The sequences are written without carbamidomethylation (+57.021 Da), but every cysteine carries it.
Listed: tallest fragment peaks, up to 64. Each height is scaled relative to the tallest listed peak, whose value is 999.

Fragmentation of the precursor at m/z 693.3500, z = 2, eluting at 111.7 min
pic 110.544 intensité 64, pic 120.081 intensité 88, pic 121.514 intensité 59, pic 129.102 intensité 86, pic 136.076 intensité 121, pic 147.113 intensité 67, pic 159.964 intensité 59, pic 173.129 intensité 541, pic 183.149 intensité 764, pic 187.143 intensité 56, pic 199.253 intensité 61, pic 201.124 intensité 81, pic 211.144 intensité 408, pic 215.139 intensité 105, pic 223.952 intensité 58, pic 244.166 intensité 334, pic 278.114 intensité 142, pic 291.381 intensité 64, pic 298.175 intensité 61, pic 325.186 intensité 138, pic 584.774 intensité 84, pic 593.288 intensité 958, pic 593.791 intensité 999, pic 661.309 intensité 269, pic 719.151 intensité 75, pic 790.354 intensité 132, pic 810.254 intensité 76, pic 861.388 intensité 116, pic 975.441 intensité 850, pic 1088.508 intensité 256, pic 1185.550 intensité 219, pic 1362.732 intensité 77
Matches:
1) SLPLNAEACWPK [99%]
PTMs: only the fixed ones
Precursor mass error: +3.3 ppm
Intensity explained: 85%
Protein: Hydroxymethylglutaryl-CoA synthase, cytoplasmic (HMGCS1, Q01581)
Location: 4-15
Protein's organism: Homo sapiens
Neutral mass: 1384.685 Da
Fragment annotation:
pic 110.544 intensité 64 ?, pic 120.081 intensité 88 ?, pic 121.514 intensité 59 ?, pic 129.102 intensité 86 y1-H2O+, pic 136.076 intensité 121 ?, pic 147.113 intensité 67 y1+, pic 159.964 intensité 59 ?, pic 173.129 intensité 541 a2+, pic 183.149 intensité 764 int LP-CO, pic 187.143 intensité 56 ?, pic 199.253 intensité 61 ?, pic 201.124 intensité 81 b2+, pic 211.144 intensité 408 int LP, pic 215.139 intensité 105 ?, pic 223.952 intensité 58 ?, pic 244.166 intensité 334 y2+, pic 278.114 intensité 142 ?, pic 291.381 intensité 64 ?, pic 298.175 intensité 61 b3+, pic 325.186 intensité 138 int PLN, pic 584.774 intensité 84 y10-NH3++, pic 593.288 intensité 958 y10++, pic 593.791 intensité 999 y10++ isotope, pic 661.309 intensité 269 y5+, pic 719.151 intensité 75 ?, pic 790.354 intensité 132 y6+, pic 810.254 intensité 76 ?, pic 861.388 intensité 116 y7+, pic 975.441 intensité 850 y8+, pic 1088.508 intensité 256 y9+, pic 1185.550 intensité 219 y10+, pic 1362.732 intensité 77 ?

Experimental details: The biological material was derived from Homo sapiens. Recorded for this sample: method: Q Exactive, LC-MS/MS. Fragmentation = HCD.